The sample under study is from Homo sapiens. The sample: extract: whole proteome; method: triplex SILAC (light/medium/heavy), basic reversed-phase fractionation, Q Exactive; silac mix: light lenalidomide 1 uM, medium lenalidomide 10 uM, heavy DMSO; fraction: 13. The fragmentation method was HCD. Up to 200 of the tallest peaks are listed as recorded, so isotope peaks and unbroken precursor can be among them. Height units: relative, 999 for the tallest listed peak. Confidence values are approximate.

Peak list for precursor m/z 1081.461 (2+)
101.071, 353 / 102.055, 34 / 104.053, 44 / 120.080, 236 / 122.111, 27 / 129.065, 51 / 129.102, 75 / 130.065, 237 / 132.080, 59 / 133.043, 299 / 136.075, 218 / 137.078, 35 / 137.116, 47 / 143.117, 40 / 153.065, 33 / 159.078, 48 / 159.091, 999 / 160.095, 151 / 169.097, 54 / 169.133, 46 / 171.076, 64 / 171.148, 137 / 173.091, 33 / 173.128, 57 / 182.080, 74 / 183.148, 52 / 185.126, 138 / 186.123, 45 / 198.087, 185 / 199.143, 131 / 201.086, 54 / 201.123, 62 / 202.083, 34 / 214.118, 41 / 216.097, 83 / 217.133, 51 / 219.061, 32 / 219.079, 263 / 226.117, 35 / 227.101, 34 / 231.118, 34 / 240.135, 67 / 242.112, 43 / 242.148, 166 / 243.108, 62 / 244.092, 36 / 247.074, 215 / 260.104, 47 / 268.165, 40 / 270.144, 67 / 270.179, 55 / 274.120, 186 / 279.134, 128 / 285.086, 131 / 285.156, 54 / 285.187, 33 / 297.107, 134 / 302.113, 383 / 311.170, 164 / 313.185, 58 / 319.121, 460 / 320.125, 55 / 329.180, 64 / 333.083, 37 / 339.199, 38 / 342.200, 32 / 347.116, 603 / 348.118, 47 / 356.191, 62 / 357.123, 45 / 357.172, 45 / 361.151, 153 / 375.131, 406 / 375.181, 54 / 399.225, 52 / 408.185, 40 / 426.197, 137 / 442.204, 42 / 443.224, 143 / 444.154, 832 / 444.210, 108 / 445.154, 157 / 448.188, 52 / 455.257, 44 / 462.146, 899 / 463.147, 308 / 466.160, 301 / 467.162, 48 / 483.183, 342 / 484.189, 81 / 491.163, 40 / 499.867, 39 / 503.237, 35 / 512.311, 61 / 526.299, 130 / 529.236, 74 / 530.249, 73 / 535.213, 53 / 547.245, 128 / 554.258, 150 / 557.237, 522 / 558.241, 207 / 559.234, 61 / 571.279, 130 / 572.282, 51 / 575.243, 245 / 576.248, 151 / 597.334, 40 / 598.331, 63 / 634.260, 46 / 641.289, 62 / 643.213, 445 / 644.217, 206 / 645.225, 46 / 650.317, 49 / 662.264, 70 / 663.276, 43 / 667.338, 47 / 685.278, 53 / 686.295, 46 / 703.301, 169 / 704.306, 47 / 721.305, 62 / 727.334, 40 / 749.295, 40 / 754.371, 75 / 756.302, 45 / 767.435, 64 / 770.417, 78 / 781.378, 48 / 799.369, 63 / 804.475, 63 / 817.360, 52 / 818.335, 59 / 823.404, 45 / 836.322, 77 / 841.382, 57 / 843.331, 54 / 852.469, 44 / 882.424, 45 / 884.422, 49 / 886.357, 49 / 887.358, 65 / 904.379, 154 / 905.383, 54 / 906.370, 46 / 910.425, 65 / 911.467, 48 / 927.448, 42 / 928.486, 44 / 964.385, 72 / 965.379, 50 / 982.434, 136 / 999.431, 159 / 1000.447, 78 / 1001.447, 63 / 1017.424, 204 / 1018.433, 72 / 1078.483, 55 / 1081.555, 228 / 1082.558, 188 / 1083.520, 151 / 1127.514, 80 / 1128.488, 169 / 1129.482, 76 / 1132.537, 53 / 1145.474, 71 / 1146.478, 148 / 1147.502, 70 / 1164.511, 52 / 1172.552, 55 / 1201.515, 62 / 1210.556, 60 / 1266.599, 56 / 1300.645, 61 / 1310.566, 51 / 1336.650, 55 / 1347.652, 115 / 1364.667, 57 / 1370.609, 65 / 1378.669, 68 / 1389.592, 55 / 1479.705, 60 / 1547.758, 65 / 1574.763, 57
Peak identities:
182.080,y1 +Y
297.107,y2 +D
483.183,y3 +W
643.213,y4 +C[Carbamidomethyl]
756.302,y5 +L
843.331,y6 +S
247.074,b2 +DM
375.131,b3 +Q
575.243,b5 +SI
703.301,b6 +Q
904.379,b8 +NS
357.123,b3-H2O
444.154,b4-H2O
557.237,b5-H2O
886.357,b8-H2O
887.358,b8-NH3
1000.447,b9-NH3
1127.514,b10-H2O
1128.488,b10-NH3
1389.592,b13-NH3
219.079,a2
311.170,QSI-H2O internal
329.180,QSI internal
356.191,IQN internal
361.151,SLC[Carbamidomethyl] internal
443.224,SIQN internal
101.071,Imm-Q
104.053,Imm-M
133.043,Imm-C(cam)
136.075,Imm-Y
159.091,Imm-W
137.078,Imm-Y M+1
160.095,Imm-W M+1
445.154,b4-H2O M+1
484.189,y3 M+1
558.241,b5-H2O M+1
576.248,b5 M+1
644.217,y4 M+1
645.225,y4 M+2
704.306,b6 M+1
905.383,b8 M+1
1001.447,b9-NH3 M+1
1129.482,b10-NH3 M+1
Sequences that fit:
- DMQSIQNSLQSSSLC[Carbamidomethyl]WDY (0.99)
Mods: carbamidomethylation on C15
Molecular formula: C90H136N24O34S2
Monoisotopic mass: 2160.9092 Da
From protein: Centrosomal protein of 57 kDa (CEP57, Q86XR8)
Protein's organism: Homo sapiens